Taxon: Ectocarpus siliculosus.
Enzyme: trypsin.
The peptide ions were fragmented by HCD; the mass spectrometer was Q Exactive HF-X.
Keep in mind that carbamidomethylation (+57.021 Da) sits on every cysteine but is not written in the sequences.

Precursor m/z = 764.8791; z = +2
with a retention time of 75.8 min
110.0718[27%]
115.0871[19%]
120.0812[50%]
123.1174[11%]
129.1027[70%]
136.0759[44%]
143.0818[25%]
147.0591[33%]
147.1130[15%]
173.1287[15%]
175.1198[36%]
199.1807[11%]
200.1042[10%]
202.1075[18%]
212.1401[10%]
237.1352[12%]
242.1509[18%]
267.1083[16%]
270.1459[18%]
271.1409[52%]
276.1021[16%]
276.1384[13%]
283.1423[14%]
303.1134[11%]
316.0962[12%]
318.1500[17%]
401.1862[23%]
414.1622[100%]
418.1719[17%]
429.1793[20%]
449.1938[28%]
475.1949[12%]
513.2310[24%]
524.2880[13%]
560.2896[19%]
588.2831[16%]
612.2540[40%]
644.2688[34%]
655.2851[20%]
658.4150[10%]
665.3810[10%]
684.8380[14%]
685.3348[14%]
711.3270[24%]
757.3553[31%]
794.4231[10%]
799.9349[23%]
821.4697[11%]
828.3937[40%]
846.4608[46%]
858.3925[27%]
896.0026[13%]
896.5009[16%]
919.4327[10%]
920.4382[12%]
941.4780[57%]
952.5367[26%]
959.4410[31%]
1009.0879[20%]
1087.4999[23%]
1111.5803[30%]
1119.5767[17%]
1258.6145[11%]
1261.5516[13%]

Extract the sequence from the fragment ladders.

The precursor, m/z 764.8791 with charge state 2+, has neutral mass 1527.744 Da.

From a start of water plus a proton (19.018), the y ions read from the C-terminal end:
y ion 414.1622: +395.1444 = a gap (residues unknown)
y ion 513.2310: +99.0688 = V
y ion 644.2688: +131.0378 = M
y ion 757.3553: +113.0865 = L/I
y ion 828.3937: +71.0384 = A
y ion 941.4780: +113.0843 = L/I
y ion 1111.5803: +170.1023 = a gap consistent with A + V, or G + L/I
y ion 1258.6145: +147.0342 = M(+15.99)
What remains between the final y ion and the whole peptide (MH+)? 270.14 = a gap consistent with N + R

Take a proton (1.007) as the start and read the b series from the N-terminus:
b2 143.0818: +142.0745 = possibly A + A
b3 271.1409: +128.0591 = Q
b4 418.1719: +147.0310 = M(+15.99)
b5 475.1949: +57.0230 = G
b6 588.2831: +113.0882 = L/I

Reading, N- to C-terminus: (142.0745 Da)QM[Oxidation]GLLALMV(395.1444 Da) (unresolved stretches are given as masses). L stands for leucine or isoleucine, which have the same mass.

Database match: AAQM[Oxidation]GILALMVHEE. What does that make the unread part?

142.0745 Da is AA, whose residues add up to 142.074.
395.1444 Da is HEE, whose residues add up to 395.144.
Whole peptide: calculated 1527.743 Da, measured 1527.744.

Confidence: confident, 99%
Interpreted peaks:
mz,ion
414.1622,y3+
941.4780,y8+
271.1409,b3+
828.3937,y7+
644.2688,y5+
757.3553,y6+
1111.5803,y10+
110.0718,imm(H)
143.0818,b2+
513.2310,y4+
115.0871,a2+
560.2896,a6+
418.1719,b4+
318.1500,int(M[Oxidation]GI)
588.2831,b6+
685.3348,y12-NH3++
684.8380,y12-H2O++
475.1949,b5+
1258.6145,y11+